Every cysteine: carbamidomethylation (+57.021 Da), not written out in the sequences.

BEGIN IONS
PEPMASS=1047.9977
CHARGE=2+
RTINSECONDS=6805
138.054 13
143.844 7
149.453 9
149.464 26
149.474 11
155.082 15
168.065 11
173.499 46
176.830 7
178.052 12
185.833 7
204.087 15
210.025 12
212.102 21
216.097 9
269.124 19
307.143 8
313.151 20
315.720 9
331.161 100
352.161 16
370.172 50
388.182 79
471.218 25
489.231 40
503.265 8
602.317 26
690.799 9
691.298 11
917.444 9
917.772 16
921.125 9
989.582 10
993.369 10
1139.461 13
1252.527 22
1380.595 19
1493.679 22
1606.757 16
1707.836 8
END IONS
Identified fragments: 331.161 is y4 | 388.182 is y5 | 489.231 is y6 | 602.317 is y7 | 1139.461 is b11 | 1252.527 is b12 | 1380.595 is b13 | 690.799 is b13++ | 1493.679 is b14 | 1606.757 is b15 | 1707.836 is b16 | 216.097 is y3-H2O | 313.151 is y4-H2O | 370.172 is y5-H2O | 471.218 is y6-H2O | 993.369 is b10-H2O | 155.082 is internal GP | 212.102 is internal GPG | 269.124 is internal GPGG | 691.298 is b13++ isotope
Putative IDs:
1. GLDCGQDAGHQLQILTGPGGT [fairly confident, 90%]
Formula: C86H139N27O32S | Source protein: Triggering receptor expressed on myeloid cells 2 (Trem2, Q99NH8) | Protein positions: 207-227 | Order taken from the database: G1-Q11, P18-T21

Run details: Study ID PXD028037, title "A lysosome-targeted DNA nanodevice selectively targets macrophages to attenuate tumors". Sample origin: Mus musculus. Cells lysed in 4% sodium deoxycholate, reduced with DTT, alkylated with iodoacetamide, trypsin digested overnight, SDC removed by TFA precipitation, desalted on Oasis HLB µElution plate; LC-MS/MS on Orbitrap Fusion Lumos. Protease used: trypsin. Fragmentation: HCD; instrument: Orbitrap Fusion Lumos.